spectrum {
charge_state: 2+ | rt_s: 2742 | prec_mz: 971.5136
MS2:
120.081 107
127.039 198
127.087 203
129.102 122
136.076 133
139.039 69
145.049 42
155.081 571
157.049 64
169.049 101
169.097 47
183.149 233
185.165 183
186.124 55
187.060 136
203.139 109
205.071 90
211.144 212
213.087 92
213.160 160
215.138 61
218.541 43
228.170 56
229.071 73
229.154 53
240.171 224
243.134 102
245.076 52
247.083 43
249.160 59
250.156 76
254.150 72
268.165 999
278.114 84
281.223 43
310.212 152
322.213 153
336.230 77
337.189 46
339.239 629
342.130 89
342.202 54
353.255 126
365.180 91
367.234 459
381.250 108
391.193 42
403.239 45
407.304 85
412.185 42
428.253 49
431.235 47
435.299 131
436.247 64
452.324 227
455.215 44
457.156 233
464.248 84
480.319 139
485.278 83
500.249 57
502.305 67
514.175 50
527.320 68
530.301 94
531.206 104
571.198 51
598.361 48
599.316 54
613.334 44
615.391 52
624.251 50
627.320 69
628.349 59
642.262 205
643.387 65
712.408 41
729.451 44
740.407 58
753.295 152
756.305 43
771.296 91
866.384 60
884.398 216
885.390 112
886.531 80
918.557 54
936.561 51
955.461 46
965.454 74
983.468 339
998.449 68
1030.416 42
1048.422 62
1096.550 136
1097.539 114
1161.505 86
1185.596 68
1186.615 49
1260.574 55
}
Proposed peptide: GPLVIYNPDEDGKELVLA
Posterior probability: 0.80
Alternatives: something unlisted (prob. 0.20)
Explained peaks:
| m/z | ion |
|---|---|
| 268.165 | b3 |
| 339.239 | a4 |
| 155.081 | b2 |
| 367.234 | b4 |
| 457.156 | int. PDED |
| 452.324 | a5 |
| 240.171 | a3 |
| 127.087 | a2 |
| 310.212 | int. PLV |
| 480.319 | b5 |
| 136.076 | immonium Y |
| 203.139 | y2 |
| 342.130 | int. PDE |
| 250.156 | b3-H2O |
| 1185.596 | y11 |
| 643.387 | b6 |
| 342.202 | int. ELV |
| 615.391 | a6 |
| 514.175 | int. PDEDG |
| 428.253 | int. GKEL |
| 729.451 | y7 |

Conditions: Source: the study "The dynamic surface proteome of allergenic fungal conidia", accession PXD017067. Peptides were produced with trypsin as the protease. Recorded on Q Exactive.